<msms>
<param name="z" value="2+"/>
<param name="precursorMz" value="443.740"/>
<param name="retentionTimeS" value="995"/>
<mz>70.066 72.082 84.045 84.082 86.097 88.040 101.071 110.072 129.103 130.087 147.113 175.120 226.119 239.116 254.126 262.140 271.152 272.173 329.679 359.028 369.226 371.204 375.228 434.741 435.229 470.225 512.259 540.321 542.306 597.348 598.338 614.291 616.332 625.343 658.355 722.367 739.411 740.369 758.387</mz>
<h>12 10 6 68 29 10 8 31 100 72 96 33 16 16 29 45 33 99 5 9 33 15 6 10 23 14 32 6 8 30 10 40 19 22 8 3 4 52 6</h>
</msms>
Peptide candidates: {"NRPGSLDK": "almost certain"}
Modifications: none
Calculated mass: 885.4668 Da
Share of listed intensity explained: 66%
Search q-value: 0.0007
Residues whose order the peaks leave open: N1-R2, P3-S5
Labelled peaks:
  129.10 y1-H2O
  147.11 y1
  130.09 y1-NH3
  84.08 K-NH3 immonium
  740.37 b7
  262.14 y2
  271.15 b2
  512.26 b5
  597.35 a6
  254.13 b2-NH3
  86.10 L/I immonium
  435.23 prec-NH3++
  625.34 b6
  616.33 y6
  470.23 internal-PGSLD
  70.07 P immonium
  434.74 prec-H2O++
  88.04 D immonium
  375.23 y3
  722.37 b7-H2O

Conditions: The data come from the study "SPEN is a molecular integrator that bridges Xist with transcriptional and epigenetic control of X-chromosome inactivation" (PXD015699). Sample source (organism): Mus musculus. The protein sample was treated with trypsin for digestion. Data were collected with HCD fragmentation on Q Exactive HF-X.